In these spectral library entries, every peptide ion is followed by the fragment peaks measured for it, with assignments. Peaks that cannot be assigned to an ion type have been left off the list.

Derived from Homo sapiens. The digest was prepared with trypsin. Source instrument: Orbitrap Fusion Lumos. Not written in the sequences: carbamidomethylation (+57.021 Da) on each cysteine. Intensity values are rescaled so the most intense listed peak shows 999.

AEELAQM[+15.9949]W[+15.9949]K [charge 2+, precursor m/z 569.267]
102.054 119 immonium E
129.102 374 y(1)-H2O+
147.113 161 y(1)+
173.091 589 a(2)+
201.086 704 b(2)+
330.130 273 b(3)+
496.228 250 y(3)+
624.283 293 y(4)+
695.315 999 y(5)+
808.409 221 y(6)+
937.439 455 y(7)+
Estimated probability: 0.90

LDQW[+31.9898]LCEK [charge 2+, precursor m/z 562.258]
101.071 614 immonium Q
102.054 87 immonium E
129.102 643 y(1)-H2O+
130.086 292 y(1)-NH3+
147.113 557 y(1)+
201.123 637 a(2)+
229.117 495 b(2)+
258.143 160 y(2)-H2O+
276.153 204 y(2)+
436.185 758 y(3)+
439.195 199 y(6)-H2O++
549.270 502 y(4)+
575.245 161 b(4)+
767.338 454 y(5)+
878.370 460 y(6)-NH3+
895.399 681 y(6)+
1010.423 999 y(7)+
Estimated probability: 0.90